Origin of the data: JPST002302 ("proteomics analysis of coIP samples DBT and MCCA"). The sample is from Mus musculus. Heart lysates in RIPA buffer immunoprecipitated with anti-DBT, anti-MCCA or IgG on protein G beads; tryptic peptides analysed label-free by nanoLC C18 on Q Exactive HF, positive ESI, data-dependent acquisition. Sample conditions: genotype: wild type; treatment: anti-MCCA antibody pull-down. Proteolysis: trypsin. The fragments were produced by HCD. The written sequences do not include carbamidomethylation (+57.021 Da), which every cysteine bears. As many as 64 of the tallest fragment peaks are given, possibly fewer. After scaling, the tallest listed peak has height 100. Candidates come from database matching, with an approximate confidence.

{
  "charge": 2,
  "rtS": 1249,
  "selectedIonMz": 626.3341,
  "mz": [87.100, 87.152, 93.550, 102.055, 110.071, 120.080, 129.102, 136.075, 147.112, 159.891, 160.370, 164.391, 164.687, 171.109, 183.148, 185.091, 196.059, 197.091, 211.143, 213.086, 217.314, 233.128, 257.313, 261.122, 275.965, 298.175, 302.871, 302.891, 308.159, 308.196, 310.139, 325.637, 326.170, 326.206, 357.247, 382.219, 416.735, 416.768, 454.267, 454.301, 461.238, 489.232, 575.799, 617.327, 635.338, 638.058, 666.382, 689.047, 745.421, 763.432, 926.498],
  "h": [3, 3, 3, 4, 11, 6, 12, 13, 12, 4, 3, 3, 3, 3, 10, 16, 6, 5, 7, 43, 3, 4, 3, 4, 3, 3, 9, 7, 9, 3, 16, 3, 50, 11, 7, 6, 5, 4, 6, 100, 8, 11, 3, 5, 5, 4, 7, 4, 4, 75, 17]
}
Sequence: DPIYPPDPPIK (99%)
Modified residues: none; Formula: C60H90N12O17; Monoisotopic mass: 1250.6547 Da; Mass error: -0.8 ppm; Explained intensity: 78%; Bonds covered: 7 of 10; From protein: Titin (Ttn, A2ASS6); Position in protein: 17796-17806; Taxon: Mus musculus; Precursor neutral mass: 1250.654 Da; Order not shown by the fragments: D1-P2, P6-D7, P9-I10
Peak labels: 147.112 y1 +K, 357.247 y3 +PI, 454.301 y4 +P, 666.382 y6 +PD, 763.432 y7 +P, 382.219 y7(2+), 926.498 y8 +Y, 213.086 b2 +DP, 326.170 b3 +I, 489.232 b4 +Y, 129.102 y1-H2O, 745.421 y7-H2O, 308.159 b3-H2O, 185.091 a2, 298.175 a3, 461.238 a4, 617.327 prec-H2O(2+), 183.148 internal-PI-CO, 211.143 internal-PI, 233.128 internal-YP-CO, 261.122 internal-YP, 308.196 internal-PPI, 310.139 internal-PPD, 136.075 immonium Y